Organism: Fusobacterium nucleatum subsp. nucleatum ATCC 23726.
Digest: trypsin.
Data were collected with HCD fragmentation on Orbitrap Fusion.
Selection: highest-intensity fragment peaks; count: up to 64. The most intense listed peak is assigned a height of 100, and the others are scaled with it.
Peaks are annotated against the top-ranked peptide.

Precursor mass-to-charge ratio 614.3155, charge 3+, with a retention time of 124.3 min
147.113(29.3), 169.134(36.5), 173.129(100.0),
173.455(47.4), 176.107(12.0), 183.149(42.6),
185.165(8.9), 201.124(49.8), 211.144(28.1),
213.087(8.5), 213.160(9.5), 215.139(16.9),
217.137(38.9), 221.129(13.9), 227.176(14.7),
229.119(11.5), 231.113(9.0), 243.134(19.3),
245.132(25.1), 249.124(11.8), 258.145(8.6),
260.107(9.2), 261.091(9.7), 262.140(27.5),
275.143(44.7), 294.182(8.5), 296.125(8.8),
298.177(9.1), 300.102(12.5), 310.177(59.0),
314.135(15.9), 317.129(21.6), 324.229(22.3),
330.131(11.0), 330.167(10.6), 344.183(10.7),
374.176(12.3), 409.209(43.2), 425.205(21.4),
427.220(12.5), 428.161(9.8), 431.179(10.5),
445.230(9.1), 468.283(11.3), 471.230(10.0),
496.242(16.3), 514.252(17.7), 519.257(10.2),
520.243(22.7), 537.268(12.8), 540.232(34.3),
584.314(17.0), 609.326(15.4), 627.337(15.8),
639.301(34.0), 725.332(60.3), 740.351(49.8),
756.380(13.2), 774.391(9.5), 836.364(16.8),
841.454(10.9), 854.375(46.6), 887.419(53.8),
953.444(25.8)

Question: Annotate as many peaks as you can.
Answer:
- y1, 147.113
- y2, 310.177
- y3, 425.205
- y4, 540.232
- y5, 639.301
- y6, 740.351
- y7, 887.419
- b2, 245.132
- b3, 374.176
- b4, 471.230
- b5, 584.314
- b8, 841.454
- a2, 217.137
- int(LSG), 258.145
- int(PIL), 324.229
- int(VDD), 330.131
- int(TVDD), 431.179
- int(PILSG), 468.283

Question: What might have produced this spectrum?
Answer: LMEPILSGIFTVDDYK
Probability correct: 90%

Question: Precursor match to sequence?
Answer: The m/z calculates to 614.3182, so the error is -4.4 ppm.

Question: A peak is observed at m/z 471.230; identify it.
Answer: m/z: 471.230 | Ion: b4 | Description: the first 4 residues (LMEP), charge 1+

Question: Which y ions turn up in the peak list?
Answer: y1, y2, y3, y4, y5, y6 and y7.

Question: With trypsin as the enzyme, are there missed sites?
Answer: Missed cleavages: none.